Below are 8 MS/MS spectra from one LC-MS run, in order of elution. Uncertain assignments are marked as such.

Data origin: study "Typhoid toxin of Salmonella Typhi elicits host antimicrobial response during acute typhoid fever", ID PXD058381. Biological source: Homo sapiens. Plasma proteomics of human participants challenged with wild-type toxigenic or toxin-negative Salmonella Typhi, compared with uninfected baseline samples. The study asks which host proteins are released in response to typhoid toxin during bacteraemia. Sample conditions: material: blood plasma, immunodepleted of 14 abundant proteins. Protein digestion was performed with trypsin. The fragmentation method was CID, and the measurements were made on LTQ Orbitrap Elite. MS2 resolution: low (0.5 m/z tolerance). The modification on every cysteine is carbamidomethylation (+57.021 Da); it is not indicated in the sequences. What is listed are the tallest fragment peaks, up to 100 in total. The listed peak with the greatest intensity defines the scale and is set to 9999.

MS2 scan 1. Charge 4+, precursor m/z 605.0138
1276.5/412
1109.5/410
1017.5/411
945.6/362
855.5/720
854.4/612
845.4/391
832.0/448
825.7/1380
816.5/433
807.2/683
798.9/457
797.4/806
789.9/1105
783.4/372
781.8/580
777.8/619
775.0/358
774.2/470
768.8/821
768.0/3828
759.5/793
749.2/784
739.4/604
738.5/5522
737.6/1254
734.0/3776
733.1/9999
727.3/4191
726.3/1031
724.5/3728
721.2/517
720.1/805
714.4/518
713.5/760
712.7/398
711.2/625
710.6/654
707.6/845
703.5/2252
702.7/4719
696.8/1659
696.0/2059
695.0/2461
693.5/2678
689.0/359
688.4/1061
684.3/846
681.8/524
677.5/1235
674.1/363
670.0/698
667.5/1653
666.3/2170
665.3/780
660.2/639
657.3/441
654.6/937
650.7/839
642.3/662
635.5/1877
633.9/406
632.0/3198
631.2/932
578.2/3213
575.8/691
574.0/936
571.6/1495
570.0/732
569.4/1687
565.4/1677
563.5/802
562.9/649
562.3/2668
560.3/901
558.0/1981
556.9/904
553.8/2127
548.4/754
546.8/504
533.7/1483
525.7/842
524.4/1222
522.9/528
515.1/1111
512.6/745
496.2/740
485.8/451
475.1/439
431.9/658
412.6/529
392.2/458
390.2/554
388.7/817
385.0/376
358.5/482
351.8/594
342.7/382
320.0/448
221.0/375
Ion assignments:
702.7 y(6)
945.6 y(8)
632.0 y(11)++
724.5 y(14)++
768.0 y(15)++
825.7 y(16)++
695.0 y(20)+++
733.1 y(21)+++
221.0 b(2)
711.2 b(6)
578.2 b(12)++
684.3 y(6)-H2O
533.7 b(11)-H2O++
569.4 b(12)-H2O++
703.5 y(6) isotope
Leading candidate: GM(+31.99)DSCKGDSGGAFAVQDPNDKTK (strong)
Share of listed intensity explained: 33%

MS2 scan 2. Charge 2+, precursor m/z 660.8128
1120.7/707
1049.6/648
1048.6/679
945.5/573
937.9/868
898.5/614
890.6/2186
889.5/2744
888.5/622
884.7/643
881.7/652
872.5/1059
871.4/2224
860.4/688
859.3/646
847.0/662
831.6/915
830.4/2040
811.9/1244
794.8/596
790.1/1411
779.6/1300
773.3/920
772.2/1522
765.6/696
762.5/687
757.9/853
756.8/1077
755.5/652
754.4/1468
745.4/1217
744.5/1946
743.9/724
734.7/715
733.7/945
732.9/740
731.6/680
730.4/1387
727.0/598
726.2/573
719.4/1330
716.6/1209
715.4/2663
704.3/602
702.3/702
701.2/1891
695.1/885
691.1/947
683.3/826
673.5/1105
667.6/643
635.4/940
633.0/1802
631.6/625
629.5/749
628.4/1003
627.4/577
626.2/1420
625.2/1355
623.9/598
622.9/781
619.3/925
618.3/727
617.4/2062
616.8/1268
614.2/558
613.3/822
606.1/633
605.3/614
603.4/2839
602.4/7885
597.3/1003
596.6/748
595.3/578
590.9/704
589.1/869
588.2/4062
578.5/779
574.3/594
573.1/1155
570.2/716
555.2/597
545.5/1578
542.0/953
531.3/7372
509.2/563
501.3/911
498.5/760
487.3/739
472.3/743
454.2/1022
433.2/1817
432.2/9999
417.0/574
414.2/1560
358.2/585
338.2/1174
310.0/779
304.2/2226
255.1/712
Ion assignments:
304.2 y(2)
432.2 y(3)
531.3 y(4)
602.4 y(5)
715.4 y(6)
830.4 y(7)
1048.6 y(8)
625.2 y(11)++
606.1 b(6)
719.4 b(7)
889.5 b(9)
414.2 y(3)-H2O
255.1 b(4)-H2O
588.2 b(6)-H2O
701.2 b(7)-H2O
871.4 b(9)-H2O
433.2 y(3) isotope
589.1 b(6)-H2O isotope
603.4 y(5) isotope
702.3 b(7)-H2O isotope
716.6 y(6) isotope
872.5 b(9)-H2O isotope
Leading candidate: AGGSW(+31.99)DLAVQER (strong)
Share of listed intensity explained: 45%

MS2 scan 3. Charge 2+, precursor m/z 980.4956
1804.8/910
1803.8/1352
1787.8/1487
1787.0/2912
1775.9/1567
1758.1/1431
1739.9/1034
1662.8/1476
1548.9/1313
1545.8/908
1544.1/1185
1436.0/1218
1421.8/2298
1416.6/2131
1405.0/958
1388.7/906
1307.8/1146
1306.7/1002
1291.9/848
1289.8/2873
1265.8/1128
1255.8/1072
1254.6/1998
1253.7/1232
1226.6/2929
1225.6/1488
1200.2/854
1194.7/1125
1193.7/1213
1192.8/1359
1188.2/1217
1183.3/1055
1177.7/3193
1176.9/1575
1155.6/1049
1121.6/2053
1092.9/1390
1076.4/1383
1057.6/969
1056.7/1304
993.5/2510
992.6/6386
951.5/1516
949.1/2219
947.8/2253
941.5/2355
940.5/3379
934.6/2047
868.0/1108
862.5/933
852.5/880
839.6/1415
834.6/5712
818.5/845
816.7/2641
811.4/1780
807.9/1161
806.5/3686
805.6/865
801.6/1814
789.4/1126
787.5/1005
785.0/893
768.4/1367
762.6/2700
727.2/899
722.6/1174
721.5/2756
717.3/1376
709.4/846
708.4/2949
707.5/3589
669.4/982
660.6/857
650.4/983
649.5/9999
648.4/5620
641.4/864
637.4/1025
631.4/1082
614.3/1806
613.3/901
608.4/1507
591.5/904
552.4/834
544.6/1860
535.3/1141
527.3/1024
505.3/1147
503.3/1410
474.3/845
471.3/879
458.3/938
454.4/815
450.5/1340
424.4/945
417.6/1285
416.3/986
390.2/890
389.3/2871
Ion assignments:
416.3 y(4)
707.5 y(6)
806.5 y(7)
992.6 y(8)
1121.6 y(9)
1306.7 y(11)
1548.9 y(13)
1775.9 y(15)
768.4 b(6)
839.6 b(7)
1253.7 b(10)
527.3 y(5)-NH3
789.4 y(7)-NH3
637.4 b(5)-NH3
951.5 b(8)-NH3
811.4 a(7)
940.5 a(8)
1388.7 a(11)
993.5 y(8) isotope
Leading candidate: (+27.99)-RNLQNNAEWVYQGAIR (strong)
Share of listed intensity explained: 22%

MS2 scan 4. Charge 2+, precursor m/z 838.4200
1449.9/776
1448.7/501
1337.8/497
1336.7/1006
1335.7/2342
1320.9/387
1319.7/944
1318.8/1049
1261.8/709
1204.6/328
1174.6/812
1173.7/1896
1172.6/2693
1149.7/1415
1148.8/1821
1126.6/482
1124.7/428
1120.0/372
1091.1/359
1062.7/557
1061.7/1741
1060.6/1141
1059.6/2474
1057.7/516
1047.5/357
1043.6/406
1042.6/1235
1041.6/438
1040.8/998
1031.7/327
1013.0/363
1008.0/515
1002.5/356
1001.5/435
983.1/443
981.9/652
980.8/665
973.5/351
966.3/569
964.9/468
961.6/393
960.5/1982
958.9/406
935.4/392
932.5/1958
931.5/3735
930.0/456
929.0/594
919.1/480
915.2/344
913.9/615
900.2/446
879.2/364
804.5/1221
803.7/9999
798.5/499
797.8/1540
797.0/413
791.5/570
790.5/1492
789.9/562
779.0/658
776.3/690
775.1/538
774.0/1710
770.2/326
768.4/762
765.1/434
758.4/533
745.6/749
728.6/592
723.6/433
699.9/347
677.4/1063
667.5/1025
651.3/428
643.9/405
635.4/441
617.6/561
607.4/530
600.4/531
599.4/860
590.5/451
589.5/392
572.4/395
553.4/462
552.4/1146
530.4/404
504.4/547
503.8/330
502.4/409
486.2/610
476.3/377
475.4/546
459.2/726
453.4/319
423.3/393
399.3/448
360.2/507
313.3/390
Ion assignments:
423.3 y(3)
552.4 y(4)
667.5 y(5)
768.4 y(6)
931.5 y(7)
1059.6 y(8)
530.4 y(8)++
1172.6 y(9)
1335.7 y(10)
1448.7 y(11)
504.4 b(4)
617.6 b(5)
745.6 b(6)
1124.7 b(9)
1042.6 y(8)-NH3
599.4 b(5)-H2O
728.6 b(6)-NH3
313.3 a(3)
589.5 a(5)
553.4 y(4) isotope
932.5 y(7) isotope
1043.6 y(8)-NH3 isotope
1060.6 y(8) isotope
1173.7 y(9) isotope
Leading candidate: (+27.99)-KALYLQYTDETFR (moderate) / K(+27.99)ALYLQYTDETFR (very weak)

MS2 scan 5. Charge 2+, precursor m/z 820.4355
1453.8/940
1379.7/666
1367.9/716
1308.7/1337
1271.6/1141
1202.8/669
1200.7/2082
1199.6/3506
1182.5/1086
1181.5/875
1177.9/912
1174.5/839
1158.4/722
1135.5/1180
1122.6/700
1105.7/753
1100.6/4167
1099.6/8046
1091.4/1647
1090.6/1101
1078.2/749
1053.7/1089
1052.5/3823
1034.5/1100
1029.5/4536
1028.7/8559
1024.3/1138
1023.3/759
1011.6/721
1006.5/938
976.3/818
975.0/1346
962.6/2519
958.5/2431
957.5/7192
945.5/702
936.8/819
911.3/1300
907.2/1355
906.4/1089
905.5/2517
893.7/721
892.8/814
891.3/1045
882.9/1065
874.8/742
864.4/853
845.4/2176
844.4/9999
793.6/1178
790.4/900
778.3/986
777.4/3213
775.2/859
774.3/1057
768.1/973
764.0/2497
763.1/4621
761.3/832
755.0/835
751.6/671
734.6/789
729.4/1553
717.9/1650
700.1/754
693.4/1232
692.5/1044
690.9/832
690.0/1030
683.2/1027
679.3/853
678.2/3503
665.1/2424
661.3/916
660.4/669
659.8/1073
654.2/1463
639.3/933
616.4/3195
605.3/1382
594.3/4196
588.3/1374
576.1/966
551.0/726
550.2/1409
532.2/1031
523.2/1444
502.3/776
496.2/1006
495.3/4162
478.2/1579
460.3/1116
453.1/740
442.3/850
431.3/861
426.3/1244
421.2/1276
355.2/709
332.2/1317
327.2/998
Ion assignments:
332.2 y(3)
431.3 y(4)
502.3 y(5)
616.4 y(6)
729.4 y(7)
844.4 y(8)
957.5 y(9)
1028.7 y(10)
1099.6 y(11)
1453.8 y(15)
777.4 y(16)++
683.2 b(8)
911.3 b(10)
1308.7 b(14)
1379.7 b(15)
1011.6 y(10)-NH3
523.2 b(6)-H2O
594.3 b(7)-H2O
1006.5 b(11)-H2O
845.4 y(8) isotope
958.5 y(9) isotope
1029.5 y(10) isotope
1100.6 y(11) isotope
Leading candidate: SVSD(-18.01)GIAALDLNAVANK (weak) / SVS(-18.01)DGIAALDLNAVANK (very weak) / S(-18.01)VSDGIAALDLNAVANK (very weak)

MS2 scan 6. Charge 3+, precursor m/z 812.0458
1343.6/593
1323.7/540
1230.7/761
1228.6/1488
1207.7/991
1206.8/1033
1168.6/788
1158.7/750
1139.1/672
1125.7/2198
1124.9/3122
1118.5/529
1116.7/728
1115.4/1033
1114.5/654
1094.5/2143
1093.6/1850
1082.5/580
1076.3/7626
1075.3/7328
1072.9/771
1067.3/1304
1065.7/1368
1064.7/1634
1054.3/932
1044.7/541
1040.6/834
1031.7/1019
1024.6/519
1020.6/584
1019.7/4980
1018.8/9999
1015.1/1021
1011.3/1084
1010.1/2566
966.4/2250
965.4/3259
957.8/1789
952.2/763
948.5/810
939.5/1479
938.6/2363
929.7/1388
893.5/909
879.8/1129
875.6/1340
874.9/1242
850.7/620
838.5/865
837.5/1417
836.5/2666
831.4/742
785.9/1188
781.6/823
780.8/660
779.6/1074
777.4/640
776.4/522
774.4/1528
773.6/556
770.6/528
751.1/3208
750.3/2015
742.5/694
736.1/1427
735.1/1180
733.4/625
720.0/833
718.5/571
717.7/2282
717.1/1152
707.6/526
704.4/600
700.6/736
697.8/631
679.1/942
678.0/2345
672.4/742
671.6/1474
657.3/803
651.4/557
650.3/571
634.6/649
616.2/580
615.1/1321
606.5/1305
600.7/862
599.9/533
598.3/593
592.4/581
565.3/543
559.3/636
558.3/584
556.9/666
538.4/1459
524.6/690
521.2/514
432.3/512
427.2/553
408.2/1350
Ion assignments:
408.2 y(3)
521.2 y(4)
650.3 y(5)
836.5 y(7)
1115.4 y(9)
1228.6 y(10)
615.1 y(10)++
671.6 y(11)++
938.6 y(15)++
1018.8 y(16)++
1075.3 y(17)++
1124.9 y(18)++
559.3 b(5)
1093.6 b(9)
1206.8 b(10)
957.8 b(16)++
1064.7 b(18)++
948.5 b(16)-H2O++
837.5 y(7) isotope
1207.7 b(10) isotope
Leading candidate: VSVLCQENYLIQEGEEITCK with a sodium ion in place of a proton (+21.982 Da) (unlocalised) (strong)

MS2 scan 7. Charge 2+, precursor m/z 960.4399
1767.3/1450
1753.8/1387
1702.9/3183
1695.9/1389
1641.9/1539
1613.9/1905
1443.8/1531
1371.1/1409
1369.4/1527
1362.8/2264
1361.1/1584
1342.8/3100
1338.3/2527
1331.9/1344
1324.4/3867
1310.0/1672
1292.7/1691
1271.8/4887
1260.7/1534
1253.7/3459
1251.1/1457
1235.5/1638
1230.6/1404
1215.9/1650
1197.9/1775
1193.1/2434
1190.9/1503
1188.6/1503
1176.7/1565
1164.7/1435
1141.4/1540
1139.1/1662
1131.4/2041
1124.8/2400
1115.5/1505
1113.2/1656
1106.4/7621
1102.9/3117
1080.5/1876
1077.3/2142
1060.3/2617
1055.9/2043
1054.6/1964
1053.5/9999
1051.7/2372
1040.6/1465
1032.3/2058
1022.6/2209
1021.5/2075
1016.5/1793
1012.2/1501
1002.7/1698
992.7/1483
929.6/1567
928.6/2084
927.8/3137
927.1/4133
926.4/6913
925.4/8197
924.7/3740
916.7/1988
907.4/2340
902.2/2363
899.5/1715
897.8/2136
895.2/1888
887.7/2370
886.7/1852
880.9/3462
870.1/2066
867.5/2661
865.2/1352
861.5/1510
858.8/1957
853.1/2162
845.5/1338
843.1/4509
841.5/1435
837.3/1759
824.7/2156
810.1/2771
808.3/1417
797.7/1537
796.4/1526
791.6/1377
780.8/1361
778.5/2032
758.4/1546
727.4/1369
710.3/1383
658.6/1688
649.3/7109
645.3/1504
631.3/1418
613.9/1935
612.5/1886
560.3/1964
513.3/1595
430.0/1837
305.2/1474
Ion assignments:
1053.5 y(10)
1124.8 y(11)
1271.8 y(12)
1342.8 y(13)
305.2 b(2)
649.3 b(6)
796.4 b(7)
867.5 b(8)
1230.6 b(11)
1702.9 b(16)
560.3 b(5)-H2O
631.3 b(6)-H2O
778.5 b(7)-H2O
1613.9 b(15)-H2O
1054.6 y(10) isotope
Leading candidate: (+27.99)-LYGSEAFATDFQDSAAAK (weak)

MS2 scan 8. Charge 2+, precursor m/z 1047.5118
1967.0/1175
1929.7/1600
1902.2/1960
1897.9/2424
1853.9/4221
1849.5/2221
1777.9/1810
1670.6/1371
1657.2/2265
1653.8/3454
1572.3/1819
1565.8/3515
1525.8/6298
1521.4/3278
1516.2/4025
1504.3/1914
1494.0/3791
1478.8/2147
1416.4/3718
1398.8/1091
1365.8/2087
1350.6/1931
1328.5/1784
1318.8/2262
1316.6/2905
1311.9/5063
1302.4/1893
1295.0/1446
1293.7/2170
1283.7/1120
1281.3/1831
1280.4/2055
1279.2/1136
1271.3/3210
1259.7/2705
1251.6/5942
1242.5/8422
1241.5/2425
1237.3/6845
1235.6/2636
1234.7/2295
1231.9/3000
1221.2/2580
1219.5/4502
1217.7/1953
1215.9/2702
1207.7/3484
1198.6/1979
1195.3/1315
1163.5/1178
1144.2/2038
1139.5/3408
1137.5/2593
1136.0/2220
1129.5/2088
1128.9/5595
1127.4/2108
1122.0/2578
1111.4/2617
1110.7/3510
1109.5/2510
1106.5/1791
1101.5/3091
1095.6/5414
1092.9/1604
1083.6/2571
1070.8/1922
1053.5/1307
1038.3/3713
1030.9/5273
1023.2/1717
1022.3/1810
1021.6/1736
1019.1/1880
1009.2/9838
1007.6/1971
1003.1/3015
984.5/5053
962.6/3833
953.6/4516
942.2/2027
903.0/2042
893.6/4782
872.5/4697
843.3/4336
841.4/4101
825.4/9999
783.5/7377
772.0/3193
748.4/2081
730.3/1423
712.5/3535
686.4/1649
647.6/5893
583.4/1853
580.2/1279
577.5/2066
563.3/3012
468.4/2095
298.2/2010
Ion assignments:
468.4 y(4)
583.4 y(5)
783.5 y(7)
953.6 y(9)
1137.5 y(11)
1251.6 y(12)
1565.8 y(15)
730.3 b(6)
843.3 b(7)
1198.6 b(11)
1311.9 b(12)
1398.8 b(13)
1007.6 y(10)-NH3
1234.7 y(12)-NH3
712.5 b(6)-H2O
825.4 b(7)-H2O
1053.5 b(9)-NH3
1293.7 b(12)-H2O
1038.3 p-H2O++
Leading candidate: (+27.99)-FDHTNSLNIAGLSLDFSSK (moderate) / FDHT(+27.99)NSLNIAGLSLDFSSK (very weak)